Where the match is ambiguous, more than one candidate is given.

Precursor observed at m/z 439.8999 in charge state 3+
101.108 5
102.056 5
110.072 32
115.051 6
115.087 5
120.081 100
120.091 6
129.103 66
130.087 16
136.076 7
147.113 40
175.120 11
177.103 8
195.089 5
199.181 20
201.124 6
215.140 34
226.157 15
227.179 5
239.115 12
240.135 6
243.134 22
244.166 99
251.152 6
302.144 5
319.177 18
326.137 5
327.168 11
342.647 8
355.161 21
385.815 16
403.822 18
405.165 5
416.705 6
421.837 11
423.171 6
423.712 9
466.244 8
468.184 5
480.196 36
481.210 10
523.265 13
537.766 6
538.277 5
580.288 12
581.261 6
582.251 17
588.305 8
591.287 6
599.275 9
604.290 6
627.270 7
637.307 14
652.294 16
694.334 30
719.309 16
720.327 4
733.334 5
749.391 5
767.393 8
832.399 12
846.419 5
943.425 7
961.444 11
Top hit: LELHTHDIDPK
How sure: 0.90
Close rivals: n/a
PTMs: none | Elemental formula: C58H92N16O19 | Monoisotopic mass: 1316.6725 Da | Precursor mass error: +4.1 ppm | Measured neutral mass: 1316.678 Da | Stretches of unproven order: L1-E2, L3-D7, I8-D9
Assignments: immonium K (101.108) | immonium E (102.056) | immonium H (110.072) | y1-H2O (129.103) | y1-NH3 (130.087) | y1 (147.113) | a2 (215.140) | y2-H2O (226.157) | b2 (243.134) | y2 (244.166) | b7++ (423.712) | b9++ (537.766) | y9++ (538.277) | b7 (846.419)
Probable co-eluting peptide: HGGGGGGFGGGGFGSR [z=3] - y1 (175.120) | b2 (195.089) | y4 (466.244) | b7 (480.196) | y5 (523.265) | y6 (580.288) | y7 (637.307) | y8 (694.334)

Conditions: Source organism: Saccharomyces cerevisiae. Conditions of this sample: material: mitochondria; genotype: fmp40 deletion; method: Orbitrap Exploris 480, DDA positive mode. Digestion protease: trypsin. Precursors were fragmented using HCD.